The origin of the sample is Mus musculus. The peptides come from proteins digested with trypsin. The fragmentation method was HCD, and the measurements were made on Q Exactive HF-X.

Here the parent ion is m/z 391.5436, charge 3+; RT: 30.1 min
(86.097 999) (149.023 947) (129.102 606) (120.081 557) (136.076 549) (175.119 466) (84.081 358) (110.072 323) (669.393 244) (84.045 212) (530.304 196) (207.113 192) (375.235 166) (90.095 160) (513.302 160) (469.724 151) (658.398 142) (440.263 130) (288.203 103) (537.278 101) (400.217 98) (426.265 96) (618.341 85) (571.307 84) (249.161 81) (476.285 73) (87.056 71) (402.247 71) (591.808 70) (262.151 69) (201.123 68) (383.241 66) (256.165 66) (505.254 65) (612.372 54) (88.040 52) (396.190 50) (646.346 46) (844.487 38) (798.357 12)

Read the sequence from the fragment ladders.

For the precursor at m/z 391.5436 in charge state 3+, the neutral mass is 1171.609 Da.

From a start of water plus a proton (19.018), the y ions read from the C-terminal end:
y1 175.119: +156.101 = R
y2 288.203: +113.084 = L/I
y3 402.247: +114.044 = N
y4 530.304: +128.057 = Q
y5 658.398: +128.094 = K
y6 844.487: +186.089 = W
Final y -> MH+: 328.13 = a gap (residues unknown)

From these steps alone: [328.13 Da]WKQNLR. Mass does not tell L from I, so L stands for either.

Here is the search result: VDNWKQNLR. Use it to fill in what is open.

328.13: VDN, 328.138 by calculation
Calculated mass 1171.610 Da; observed 1171.609 Da.

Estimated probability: 99%
Fragment matches: 86.10 (L/I immonium), 175.12 (y1), 84.08 (K-NH3 immonium), 84.05 (Q-NH3 immonium), 530.30 (y4), 658.40 (y5), 288.20 (y2), 537.28 (y8^2+), 87.06 (N immonium), 402.25 (y3), 88.04 (D immonium), 844.49 (y6)